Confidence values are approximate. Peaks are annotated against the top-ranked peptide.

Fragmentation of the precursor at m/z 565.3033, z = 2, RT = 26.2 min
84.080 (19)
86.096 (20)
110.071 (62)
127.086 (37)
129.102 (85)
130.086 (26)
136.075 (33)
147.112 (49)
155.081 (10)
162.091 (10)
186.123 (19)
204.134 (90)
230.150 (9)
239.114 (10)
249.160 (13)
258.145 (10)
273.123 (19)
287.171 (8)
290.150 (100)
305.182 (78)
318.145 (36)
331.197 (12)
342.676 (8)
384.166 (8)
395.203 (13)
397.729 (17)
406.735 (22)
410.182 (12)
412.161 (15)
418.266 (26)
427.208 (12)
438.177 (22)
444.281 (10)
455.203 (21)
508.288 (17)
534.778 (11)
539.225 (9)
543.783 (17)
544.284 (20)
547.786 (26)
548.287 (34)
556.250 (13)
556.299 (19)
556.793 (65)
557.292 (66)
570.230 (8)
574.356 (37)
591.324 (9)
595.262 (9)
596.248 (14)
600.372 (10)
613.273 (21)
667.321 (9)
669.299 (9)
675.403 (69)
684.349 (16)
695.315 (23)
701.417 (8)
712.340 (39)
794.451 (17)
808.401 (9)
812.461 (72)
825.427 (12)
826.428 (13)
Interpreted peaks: {"84.080": "imm(K-NH3)", "86.096": "imm(L/I)", "110.071": "imm(H)", "127.086": "a1", "129.102": "y1-H2O", "130.086": "y1-NH3", "136.075": "imm(Y)", "147.112": "y1", "155.081": "b1", "186.123": "y2-H2O", "204.134": "y2", "239.114": "HT internal", "258.145": "TGV internal", "287.171": "y3-H2O", "290.150": "a2", "305.182": "y3", "318.145": "b2", "395.203": "HTGV internal", "397.729": "y8-H2O++", "406.735": "y8++", "418.266": "y4", "427.208": "a3", "438.177": "b3-NH3", "455.203": "b3", "539.225": "b4-NH3", "556.250": "b4", "556.299": "prec-H2O++", "556.793": "prec-NH3++", "557.292": "prec-NH3++ isotope", "574.356": "y6", "595.262": "b5-H2O", "596.248": "b5-NH3", "613.273": "b5", "675.403": "y7", "684.349": "a6", "695.315": "b6-NH3", "712.340": "b6", "794.451": "y8-H2O", "808.401": "b7-NH3", "812.461": "y8", "825.427": "b7"}
Suggested sequence: (+26)-QYHTGVLTGK
Reliability: fairly high
Also possible: none in contention
PTMs: an acetaldehyde adduct on the N-terminus; Theoretical neutral mass: 1128.5928 Da; Bonds covered: 9 of 9; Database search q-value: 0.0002; Observed mass: 1128.592 Da

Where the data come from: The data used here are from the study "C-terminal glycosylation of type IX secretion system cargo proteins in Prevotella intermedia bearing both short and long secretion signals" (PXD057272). The sample under study is from Prevotella intermedia ATCC 25611 = DSM 20706. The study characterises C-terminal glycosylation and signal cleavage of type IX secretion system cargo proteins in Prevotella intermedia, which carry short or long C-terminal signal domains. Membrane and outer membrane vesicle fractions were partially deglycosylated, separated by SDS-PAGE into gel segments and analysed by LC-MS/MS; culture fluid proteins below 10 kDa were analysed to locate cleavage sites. Sample conditions: strain: ATCC 25611; medium: brain-heart infusion and tryptic soy broth with hemin, vitamin K and cysteine; time: 24 h growth. Enzyme: trypsin. Spectra from Orbitrap Fusion Lumos.